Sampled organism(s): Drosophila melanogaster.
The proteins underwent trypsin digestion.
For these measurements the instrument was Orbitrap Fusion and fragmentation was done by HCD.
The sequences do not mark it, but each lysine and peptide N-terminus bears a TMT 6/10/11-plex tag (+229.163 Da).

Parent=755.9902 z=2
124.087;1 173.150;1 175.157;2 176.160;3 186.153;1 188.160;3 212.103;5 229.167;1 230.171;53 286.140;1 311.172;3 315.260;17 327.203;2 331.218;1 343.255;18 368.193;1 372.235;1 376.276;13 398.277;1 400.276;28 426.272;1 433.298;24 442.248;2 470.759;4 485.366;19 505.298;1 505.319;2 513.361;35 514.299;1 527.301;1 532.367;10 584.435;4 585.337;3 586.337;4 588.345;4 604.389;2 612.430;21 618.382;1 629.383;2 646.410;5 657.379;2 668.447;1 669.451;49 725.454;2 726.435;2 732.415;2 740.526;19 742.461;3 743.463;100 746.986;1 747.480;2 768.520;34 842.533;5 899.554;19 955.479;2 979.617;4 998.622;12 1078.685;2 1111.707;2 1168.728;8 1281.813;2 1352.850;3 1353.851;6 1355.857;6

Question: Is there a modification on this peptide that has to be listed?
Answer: None to report.

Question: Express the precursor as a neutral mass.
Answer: Mass (neutral) 1509.966 Da, computed as (m/z − 1.00728) × 2.

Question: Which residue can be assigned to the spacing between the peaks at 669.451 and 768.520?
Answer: The spacing of 99.069 matches valine (V), whose residue mass is 99.068.

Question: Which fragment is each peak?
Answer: 212.10 internal PN, 230.17 tag ion, 311.17 internal VPN, 315.26 a1, 327.20 internal GIVG, 343.26 b1, 368.19 internal GVPN, 372.24 y5^2, 376.28 y1, 400.28 b2, 433.30 y2, 485.37 a3, 513.36 b3, 532.37 y3, 584.44 a4, 612.43 b4, 629.38 y4-17, 646.41 y4, 669.45 b5, 726.44 y5-17, 740.53 a6, 743.46 y5, 746.99 parent-18^2, 747.48 parent-17^2, 768.52 b6, 842.53 y6, 899.55 y7, 979.62 b8, 998.62 y8, 1078.69 b9, 1111.71 y9, 1168.73 y10

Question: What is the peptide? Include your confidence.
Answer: IGIVGVPNVGK
Est. probability: 0.99

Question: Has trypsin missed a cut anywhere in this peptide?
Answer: Zero.

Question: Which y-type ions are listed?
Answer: y1, y2, y3, y4, y5, y6, y7, y8, y9 and y10.